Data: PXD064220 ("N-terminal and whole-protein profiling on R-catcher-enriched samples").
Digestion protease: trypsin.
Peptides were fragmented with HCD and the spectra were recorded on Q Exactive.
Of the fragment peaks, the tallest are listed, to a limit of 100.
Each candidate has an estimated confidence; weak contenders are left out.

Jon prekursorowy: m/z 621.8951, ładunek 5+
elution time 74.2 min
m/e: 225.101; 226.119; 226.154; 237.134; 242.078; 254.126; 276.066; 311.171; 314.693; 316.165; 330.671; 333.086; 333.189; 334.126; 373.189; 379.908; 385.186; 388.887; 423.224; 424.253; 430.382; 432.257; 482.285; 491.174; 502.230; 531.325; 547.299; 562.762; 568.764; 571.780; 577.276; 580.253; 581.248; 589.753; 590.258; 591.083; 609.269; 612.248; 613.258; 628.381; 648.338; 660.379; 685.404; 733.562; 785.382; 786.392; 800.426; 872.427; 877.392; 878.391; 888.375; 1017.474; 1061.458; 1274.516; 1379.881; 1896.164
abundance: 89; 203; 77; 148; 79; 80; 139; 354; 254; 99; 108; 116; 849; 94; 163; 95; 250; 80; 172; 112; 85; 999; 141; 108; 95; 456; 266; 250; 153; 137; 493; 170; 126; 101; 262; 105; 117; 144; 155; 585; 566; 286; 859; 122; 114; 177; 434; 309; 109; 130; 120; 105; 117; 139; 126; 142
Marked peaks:
ion	m/z
PNV internal	311.171
y6^2	314.693
y3-NH3	316.165
C(cam)DG internal	333.086
y3	333.189
VIC(cam) internal	373.189
PNVI internal	424.253
y4	432.257
y5	531.325
y6	628.381
y7	685.404
y12-NH3	1274.516
Top candidate: PC(cam)AQEAPRNMVHPNVIC(cam)DGC(cam)NGPVVGTR
Probability correct: 0.60